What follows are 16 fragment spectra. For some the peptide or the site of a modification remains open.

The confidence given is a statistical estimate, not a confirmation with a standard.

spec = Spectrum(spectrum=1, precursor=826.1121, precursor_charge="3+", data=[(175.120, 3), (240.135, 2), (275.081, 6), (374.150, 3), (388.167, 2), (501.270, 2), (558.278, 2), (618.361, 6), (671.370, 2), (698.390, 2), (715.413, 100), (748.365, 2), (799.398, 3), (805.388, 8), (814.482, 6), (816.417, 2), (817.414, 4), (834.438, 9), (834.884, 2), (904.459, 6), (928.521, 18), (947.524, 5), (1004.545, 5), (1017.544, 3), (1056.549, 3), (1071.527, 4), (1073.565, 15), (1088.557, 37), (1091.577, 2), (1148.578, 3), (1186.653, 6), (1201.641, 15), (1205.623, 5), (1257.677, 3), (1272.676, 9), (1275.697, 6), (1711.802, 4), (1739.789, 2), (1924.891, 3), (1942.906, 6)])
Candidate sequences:
#1 LSK(+43.01)ELGYLGSLAIC(+57.02)NVPGSSLVR [medium, 65%]
#2 (+43.01)-LSKELGYLGSLAIC(+57.02)NVPGSSLVR [very low, 20%]
These differ only in where the modification sits.
Neutral mass: 2475.314 Da
Peak identities (best match): y1 175.120, internal C(+57.02)N 275.081, internal C(+57.02)NV 374.150, internal IC(+57.02)N 388.167, b4 501.270, y6 618.361, b6 671.370, y7-NH3 698.390, y7 715.413, y8 814.482, b7-NH3 817.414, b7 834.438, y9 928.521, b8 947.524, b9 1004.545, y10-NH3 1071.527, b10-H2O 1073.565, y10 1088.557, b10 1091.577, b11-H2O 1186.653, y11 1201.641, y12 1272.676, b12 1275.697

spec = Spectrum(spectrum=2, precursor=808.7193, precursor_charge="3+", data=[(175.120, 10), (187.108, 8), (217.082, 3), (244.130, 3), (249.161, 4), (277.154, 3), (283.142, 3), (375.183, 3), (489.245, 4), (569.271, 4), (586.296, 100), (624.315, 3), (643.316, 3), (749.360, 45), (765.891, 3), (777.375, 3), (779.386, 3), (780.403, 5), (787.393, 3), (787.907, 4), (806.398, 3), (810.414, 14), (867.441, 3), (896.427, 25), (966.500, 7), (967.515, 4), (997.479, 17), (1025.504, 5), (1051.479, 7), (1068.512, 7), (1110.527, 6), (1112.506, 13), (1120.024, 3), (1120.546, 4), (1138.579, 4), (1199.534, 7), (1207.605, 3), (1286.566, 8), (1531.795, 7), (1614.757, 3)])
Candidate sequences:
#1 SVGATTH(+57.02)VGVTASSDTFYPGQER [low, 55%]
#2 (+57.02)-SVGATTHVGVTASSDTFYPGQER [very low, 15%]
These differ only in where the modification sits.
Neutral mass: 2423.136 Da
Peak identities (best match): y1 175.120, b2 187.108, internal DT 217.082, b3 244.130, internal PGQ 283.142, y6++ 375.183, y4 489.245, y5-NH3 569.271, y5 586.296, y6 749.360, b8 810.414, b9 867.441, y7 896.427, b10 966.500, y8 997.479, y21-H2O++ 1110.527, y9 1112.506, b12 1138.579, y10 1199.534, b13-H2O 1207.605, y11 1286.566, y15 1614.757

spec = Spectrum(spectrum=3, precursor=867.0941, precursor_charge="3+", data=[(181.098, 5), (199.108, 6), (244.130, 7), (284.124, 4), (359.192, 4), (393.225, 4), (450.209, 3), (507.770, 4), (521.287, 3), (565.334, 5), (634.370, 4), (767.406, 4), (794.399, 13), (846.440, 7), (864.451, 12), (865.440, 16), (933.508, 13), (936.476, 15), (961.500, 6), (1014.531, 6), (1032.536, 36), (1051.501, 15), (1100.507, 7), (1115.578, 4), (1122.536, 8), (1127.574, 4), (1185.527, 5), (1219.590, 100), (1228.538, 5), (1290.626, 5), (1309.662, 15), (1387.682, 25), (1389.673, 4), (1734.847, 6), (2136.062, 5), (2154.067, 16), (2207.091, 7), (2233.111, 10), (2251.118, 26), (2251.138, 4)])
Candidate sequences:
#1 AATPPVSALTM(+57.02)DPAPADAAC(+57.02)LQAFR [low, 40%]
#2 AATPPVSALTMD(+57.02)PAPADAAC(+57.02)LQAFR [very low, 25%]
#3 (+57.02)-AATPPVSALTMDPAPADAAC(+57.02)LQAFR [very low, 5%]
These differ only in where the modification sits.
Neutral mass: 2598.260 Da
Peak identities (best match): internal TP-H2O 181.098, internal TP 199.108, b3 244.130, internal DPA 284.124, y3 393.225, y4 521.287, internal PPVSAL 565.334, y5 634.370, y6 794.399, y7 865.440, y8 936.476, y9 1051.501, y10 1122.536, y11 1219.590, y12 1290.626, b13 1309.662, y13 1387.682, b18 1734.847

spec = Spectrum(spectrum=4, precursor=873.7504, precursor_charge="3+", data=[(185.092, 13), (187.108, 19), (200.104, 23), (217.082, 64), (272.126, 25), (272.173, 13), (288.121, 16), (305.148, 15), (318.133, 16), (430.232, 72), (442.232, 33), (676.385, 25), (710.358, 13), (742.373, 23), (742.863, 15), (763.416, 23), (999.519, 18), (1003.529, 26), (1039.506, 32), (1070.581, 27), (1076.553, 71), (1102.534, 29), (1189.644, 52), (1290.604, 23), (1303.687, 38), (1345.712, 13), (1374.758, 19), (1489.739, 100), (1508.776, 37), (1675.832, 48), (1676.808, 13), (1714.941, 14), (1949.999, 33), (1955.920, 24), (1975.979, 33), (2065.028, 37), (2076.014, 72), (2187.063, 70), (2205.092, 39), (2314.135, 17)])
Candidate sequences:
#1 TDAQQTS(+27.99)LAWGEGDKAEQWATGLK [very low, 20%]
#2 TDAQQT(+27.99)SLAWGEGDKAEQWATGLK [very low, 20%]
These differ only in where the modification sits.
Neutral mass: 2618.229 Da
Peak identities (best match): b2 217.082, b3 288.121, y9 1003.529, y20++ 1102.534, y12 1303.687, y14 1489.739, y15 1675.832, y19 2076.014, y20-NH3 2187.063, y21-H2O 2314.135

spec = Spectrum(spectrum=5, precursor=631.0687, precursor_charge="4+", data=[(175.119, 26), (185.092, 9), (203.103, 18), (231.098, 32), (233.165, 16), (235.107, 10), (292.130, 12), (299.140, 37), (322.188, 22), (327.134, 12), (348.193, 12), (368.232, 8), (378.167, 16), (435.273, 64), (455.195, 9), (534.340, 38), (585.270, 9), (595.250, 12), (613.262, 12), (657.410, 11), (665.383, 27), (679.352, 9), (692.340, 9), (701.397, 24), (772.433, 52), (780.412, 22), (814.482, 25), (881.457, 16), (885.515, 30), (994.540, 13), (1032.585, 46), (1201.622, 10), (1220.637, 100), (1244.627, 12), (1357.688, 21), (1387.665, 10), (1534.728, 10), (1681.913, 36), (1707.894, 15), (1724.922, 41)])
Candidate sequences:
#1 YYQGTPSPVK(+43.01)HPELTDMVIFR [fairly high, 85%]
Chemical formula: C115H173N29O33S
Mass error: -0.6 ppm
Bond coverage: 14 of 20
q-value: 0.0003
Neutral mass: 2520.246 Da
Peak identities: y1 175.119, internal PS 185.092, internal YQ 292.130, a2 299.140, y2 322.188, b2 327.134, internal PVK(+43.01) 368.232, y3 435.273, b3 455.195, y4 534.340, a5 585.270, b5-H2O 595.250, b5 613.262, y5 665.383, y11++ 679.352, y6 780.412, y7 881.457, y8 994.540, y10 1220.637, y11 1357.688, y14-NH3 1707.894, y14 1724.922

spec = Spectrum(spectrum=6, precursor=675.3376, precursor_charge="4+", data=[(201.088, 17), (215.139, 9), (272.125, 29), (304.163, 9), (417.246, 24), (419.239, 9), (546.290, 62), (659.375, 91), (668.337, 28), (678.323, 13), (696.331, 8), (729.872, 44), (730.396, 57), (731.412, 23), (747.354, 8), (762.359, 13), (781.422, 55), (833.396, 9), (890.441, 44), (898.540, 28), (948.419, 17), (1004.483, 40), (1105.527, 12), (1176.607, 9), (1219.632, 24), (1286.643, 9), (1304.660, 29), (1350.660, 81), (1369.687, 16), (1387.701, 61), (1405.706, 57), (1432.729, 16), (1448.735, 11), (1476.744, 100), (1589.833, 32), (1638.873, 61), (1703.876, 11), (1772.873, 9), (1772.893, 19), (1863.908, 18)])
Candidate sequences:
#1 LM(+15.99)GAEVIPVHSGSATLK(+43.01)DAC(+57.02)NEALR [very low, 25%]
Neutral mass: 2697.321 Da
Peak identities: y6 762.359, y7 833.396, y8 948.419, y23++ 1219.632, b15-H2O 1448.735

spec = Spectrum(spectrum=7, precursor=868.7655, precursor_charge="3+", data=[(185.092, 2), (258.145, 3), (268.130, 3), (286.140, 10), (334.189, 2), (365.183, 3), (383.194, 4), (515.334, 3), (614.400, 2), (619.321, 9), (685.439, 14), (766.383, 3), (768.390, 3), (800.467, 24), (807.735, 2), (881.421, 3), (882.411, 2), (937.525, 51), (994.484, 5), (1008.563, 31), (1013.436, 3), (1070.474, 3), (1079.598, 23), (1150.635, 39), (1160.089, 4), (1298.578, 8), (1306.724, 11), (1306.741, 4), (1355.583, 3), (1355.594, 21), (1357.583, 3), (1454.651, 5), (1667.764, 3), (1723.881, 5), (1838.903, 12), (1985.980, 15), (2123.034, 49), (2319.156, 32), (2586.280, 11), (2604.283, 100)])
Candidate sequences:
#1 (+27.99)-GVTPVHFDSTNDGVAAAHDAVNLLR [fairly high, 85%]
Chemical formula: C112H174N34O38
Mass error: +0.7 ppm
Bond coverage: 17 of 24
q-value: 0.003
Neutral mass: 2603.275 Da
Peak identities: b2 185.092, a3 258.145, b3-H2O 268.130, b3 286.140, internal PVH 334.189, b4-H2O 365.183, b4 383.194, y4 515.334, y5 614.400, b6 619.321, y6 685.439, b7 766.383, y7 800.467, b8 881.421, y8 937.525, y9 1008.563, y10 1079.598, y11 1150.635, y22++ 1160.089, b12 1298.578, y13 1306.724, b13 1355.583, b14 1454.651, b17 1667.764, y17 1723.881, y18 1838.903, y19 1985.980, y20 2123.034, y22 2319.156, precursor 2604.283

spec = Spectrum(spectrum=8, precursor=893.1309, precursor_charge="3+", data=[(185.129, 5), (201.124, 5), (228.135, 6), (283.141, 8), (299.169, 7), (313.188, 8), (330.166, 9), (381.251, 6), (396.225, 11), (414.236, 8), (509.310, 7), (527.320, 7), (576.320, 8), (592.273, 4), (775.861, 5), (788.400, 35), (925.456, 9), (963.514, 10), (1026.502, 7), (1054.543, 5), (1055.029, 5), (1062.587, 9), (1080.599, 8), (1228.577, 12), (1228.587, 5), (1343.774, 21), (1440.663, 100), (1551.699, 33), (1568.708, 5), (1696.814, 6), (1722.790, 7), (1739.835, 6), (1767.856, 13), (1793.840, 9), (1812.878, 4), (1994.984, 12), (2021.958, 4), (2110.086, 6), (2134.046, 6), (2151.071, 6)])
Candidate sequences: unassigned
Neutral mass: 2676.371 Da

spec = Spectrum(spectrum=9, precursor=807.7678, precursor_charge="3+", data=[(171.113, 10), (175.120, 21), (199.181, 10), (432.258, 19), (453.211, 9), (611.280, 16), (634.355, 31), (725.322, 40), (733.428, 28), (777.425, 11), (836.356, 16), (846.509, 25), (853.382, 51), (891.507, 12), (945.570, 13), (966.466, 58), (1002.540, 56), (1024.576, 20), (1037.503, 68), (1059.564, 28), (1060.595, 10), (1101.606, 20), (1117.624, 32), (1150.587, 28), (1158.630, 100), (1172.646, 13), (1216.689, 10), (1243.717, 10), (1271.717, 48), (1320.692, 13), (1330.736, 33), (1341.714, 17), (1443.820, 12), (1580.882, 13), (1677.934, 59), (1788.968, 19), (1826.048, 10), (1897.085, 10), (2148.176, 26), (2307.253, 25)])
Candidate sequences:
#1 VVLVHGN(+0.98)GPQVGLLALQNSAYDR [fairly high, 85%]
Chemical formula: C107H173N31O33
Mass error: +0.1 ppm
Bond coverage: 12 of 22
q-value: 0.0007
Source protein: Carbamate kinase (arcC, A0A7H8U9L9)
Taxon: Enterobacter cloacae
Neutral mass: 2420.282 Da
Peak identities: internal GL 171.113, y1 175.120, y3 453.211, y5 611.280, y6 725.322, b8 777.425, y7-NH3 836.356, y7 853.382, y8 966.466, b10 1002.540, y9 1037.503, b11 1101.606, y10 1150.587, b12 1158.630, a13 1243.717, b13 1271.717, y12 1320.692

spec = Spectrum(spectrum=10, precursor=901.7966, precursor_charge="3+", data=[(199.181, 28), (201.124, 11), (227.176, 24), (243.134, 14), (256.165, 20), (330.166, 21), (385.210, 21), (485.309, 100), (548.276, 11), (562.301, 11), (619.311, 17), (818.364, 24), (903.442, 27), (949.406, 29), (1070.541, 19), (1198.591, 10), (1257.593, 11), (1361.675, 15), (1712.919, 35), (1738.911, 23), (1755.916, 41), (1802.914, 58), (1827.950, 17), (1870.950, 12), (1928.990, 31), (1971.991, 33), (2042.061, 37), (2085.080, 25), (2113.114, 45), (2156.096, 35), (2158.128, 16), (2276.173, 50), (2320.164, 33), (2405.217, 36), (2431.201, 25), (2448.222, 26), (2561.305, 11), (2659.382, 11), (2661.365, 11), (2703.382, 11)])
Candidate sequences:
#1 AAIEYAITNDRDS(+27.99)VTLVHKGNIM(+15.99)K [very low, 15%]
#2 AAIEYAITNDRDSVT(+27.99)LVHKGNIM(+15.99)K [very low, 10%]
#3 AAIEYAITNDRDSVTLVHK(+27.99)GNIM(+15.99)K [very low, 5%]
These differ only in where the modification sits.
Neutral mass: 2702.368 Da
Peak identities (best match): b3 256.165, b4 385.210, b5 548.276, b6 619.311, y15-H2O 1738.911, y16 1870.950, y17 1971.991, y18 2085.080, y19 2156.096, y21-NH3 2431.201, y21 2448.222, y22 2561.305, precursor 2703.382

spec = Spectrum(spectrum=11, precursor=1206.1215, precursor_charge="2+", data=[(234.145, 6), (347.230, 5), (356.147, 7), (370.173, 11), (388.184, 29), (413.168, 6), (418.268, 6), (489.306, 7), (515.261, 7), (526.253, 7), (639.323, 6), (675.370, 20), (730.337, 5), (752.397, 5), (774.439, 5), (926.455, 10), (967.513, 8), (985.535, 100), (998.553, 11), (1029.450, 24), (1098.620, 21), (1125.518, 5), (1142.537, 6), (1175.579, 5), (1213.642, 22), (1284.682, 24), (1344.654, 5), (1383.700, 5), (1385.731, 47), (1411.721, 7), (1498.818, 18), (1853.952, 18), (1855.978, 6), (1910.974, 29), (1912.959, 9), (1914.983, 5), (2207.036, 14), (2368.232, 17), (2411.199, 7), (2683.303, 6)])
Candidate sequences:
#1 DTK(+43.01)LGPEEITADIPNVGEAALSK [fairly high, 90%]
Chemical formula: C103H171N27O39
Mass error: +2.4 ppm
Bond coverage: 15 of 22
Neutral mass: 2410.228 Da
Peak identities: y2 234.145, y3 347.230, internal PEE 356.147, b3-H2O 370.173, b3 388.184, internal GPEE 413.168, y4 418.268, y5 489.306, y7 675.370, y8 774.439, y10 985.535, y11 1098.620, y12 1213.642, y13 1284.682, y14 1385.731, y15 1498.818, y18 1853.952, y19 1910.974

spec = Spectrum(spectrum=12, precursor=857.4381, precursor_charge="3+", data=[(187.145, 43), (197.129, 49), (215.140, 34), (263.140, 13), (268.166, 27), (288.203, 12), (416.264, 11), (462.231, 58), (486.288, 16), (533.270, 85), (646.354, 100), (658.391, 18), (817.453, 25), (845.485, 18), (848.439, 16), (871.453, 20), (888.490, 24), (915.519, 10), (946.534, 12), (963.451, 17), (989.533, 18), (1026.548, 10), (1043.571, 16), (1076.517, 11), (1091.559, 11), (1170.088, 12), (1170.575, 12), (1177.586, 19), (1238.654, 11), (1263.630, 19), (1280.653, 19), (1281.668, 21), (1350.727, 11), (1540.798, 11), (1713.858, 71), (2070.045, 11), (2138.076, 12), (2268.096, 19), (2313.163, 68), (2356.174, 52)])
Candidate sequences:
#1 LTASQTQYHFLSGFTAK(+43.01)LAGTER [fairly high, 90%]
Chemical formula: C114H176N32O36
Mass error: -0.0 ppm
Bond coverage: 10 of 22
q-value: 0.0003
Source protein: Phosphoenolpyruvate carboxykinase (ATP) (pckA, A0A411IME6)
Taxon: Enterobacter cloacae
Neutral mass: 2569.292 Da
Peak identities: a2 187.145, b2-H2O 197.129, b2 215.140, b3-H2O 268.166, y4 462.231, y5 533.270, y6 646.354, y7 817.453, y8-NH3 871.453, y8 888.490, y9 989.533, y21-NH3++ 1170.088, y12-NH3 1263.630, y12 1280.653, y14 1540.798, y18 2070.045, y20-NH3 2268.096, y21 2356.174

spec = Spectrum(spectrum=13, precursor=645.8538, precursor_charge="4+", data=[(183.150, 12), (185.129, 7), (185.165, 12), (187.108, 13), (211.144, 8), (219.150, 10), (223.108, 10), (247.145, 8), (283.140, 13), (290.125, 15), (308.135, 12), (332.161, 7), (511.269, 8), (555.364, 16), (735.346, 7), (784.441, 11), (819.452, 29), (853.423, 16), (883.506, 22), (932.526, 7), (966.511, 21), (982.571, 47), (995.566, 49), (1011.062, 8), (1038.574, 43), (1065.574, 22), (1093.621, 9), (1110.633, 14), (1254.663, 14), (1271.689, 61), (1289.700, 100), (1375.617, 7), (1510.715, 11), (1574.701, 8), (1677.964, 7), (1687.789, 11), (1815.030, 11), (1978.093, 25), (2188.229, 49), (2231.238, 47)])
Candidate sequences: no confident match
Neutral mass: 2579.386 Da

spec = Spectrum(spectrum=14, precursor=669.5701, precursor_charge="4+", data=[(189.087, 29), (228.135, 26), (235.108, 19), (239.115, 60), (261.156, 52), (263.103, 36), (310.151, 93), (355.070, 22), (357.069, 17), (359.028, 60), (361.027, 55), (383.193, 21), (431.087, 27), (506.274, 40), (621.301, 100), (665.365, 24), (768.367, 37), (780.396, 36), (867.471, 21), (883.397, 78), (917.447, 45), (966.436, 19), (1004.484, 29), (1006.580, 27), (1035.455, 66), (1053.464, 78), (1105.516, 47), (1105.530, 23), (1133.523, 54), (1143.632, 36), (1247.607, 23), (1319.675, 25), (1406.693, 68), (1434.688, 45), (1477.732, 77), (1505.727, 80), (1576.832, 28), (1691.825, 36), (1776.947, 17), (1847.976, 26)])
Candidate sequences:
#1 THAPVDFDTSVAS(+27.99)TITSHDAGYINK [low, 40%]
#2 THAPVDFDTSVASTIT(+27.99)SHDAGYINK [very low, 30%]
#3 THAPVDFDTSVAST(+27.99)ITSHDAGYINK [very low, 15%]
These differ only in where the modification sits.
Neutral mass: 2674.251 Da
Peak identities (best match): internal TS 189.087, internal IN 228.135, internal DF-CO 235.108, b2 239.115, y2 261.156, internal DF 263.103, b3 310.151, internal APVD 383.193, b5 506.274, b6 621.301, y6 665.365, b7 768.367, y7 780.396, b8 883.397, y8 917.447, b9-H2O 966.436, y9 1004.484, b10-H2O 1053.464, y10 1105.530, y12 1319.675, y13 1434.688, y14 1505.727, y16 1691.825

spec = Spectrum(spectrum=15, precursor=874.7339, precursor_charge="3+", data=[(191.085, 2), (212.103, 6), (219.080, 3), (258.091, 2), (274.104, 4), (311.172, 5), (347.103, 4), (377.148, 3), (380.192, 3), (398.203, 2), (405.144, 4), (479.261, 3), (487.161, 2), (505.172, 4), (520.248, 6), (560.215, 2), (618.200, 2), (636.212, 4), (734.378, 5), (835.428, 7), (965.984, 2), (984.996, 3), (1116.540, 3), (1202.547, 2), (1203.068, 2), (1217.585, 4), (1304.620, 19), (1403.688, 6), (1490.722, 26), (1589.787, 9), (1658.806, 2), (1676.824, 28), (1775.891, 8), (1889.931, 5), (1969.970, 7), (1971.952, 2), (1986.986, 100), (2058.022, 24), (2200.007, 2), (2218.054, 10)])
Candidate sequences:
#1 MSGEC(+57.02)APNVSVSVSTSH(+57.02)TTISGGGSR [medium, 75%]
Neutral mass: 2621.180 Da
Peak identities: a2 191.085, internal PN 212.103, b2 219.080, b3-H2O 258.091, internal SGE 274.104, internal PNV 311.172, internal GEC(+57.02) 347.103, a4 377.148, internal PNVS 398.203, b4 405.144, y6 520.248, b6-H2O 618.200, b6 636.212, y8 734.378, y9 835.428, y20-H2O++ 984.996, y11 1116.540, y12 1217.585, y13 1304.620, y14 1403.688, y15 1490.722, y16 1589.787, y17-H2O 1658.806, y17 1676.824, y18 1775.891, y19 1889.931, y20-NH3 1969.970, y20 1986.986, y21 2058.022, y22 2218.054

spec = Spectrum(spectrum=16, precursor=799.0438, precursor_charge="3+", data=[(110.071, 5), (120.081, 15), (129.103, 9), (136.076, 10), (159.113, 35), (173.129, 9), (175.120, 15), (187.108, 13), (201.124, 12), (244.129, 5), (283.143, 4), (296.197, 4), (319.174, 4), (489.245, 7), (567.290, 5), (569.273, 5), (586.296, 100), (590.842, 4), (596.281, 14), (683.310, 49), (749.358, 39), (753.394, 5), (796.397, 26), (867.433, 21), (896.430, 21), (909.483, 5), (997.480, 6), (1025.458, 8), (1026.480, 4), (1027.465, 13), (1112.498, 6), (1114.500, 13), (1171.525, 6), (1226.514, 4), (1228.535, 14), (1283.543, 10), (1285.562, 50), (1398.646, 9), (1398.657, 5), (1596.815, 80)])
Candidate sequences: not identified
Neutral mass: 2394.110 Da

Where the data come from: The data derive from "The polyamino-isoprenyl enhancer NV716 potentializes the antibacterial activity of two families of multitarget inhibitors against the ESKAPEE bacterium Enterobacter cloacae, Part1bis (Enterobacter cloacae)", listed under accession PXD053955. The sample analysed here came from Enterobacter cloacae. The study tests whether the membrane-permeabilizing enhancer NV716 lets oxadiazolone (OX) and cyclipostin/cyclophostin (CyC) inhibitors act on Enterobacter cloacae. It identifies their protein targets by click-chemistry activity-based protein profiling. Cultures were treated with alkyne probes iBPyneOX or CyC32yne plus NV716, or DMSO plus NV716 as the control. Biotin-clicked proteins were enriched on streptavidin and compared by label-free quantification. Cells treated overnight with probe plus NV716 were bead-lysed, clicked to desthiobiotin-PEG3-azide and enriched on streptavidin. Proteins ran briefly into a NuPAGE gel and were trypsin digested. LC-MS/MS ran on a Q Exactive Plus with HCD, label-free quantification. The digesting enzyme was trypsin. The measurements were made on Q Exactive Plus. Note that fragments of known charge are reported as if singly charged.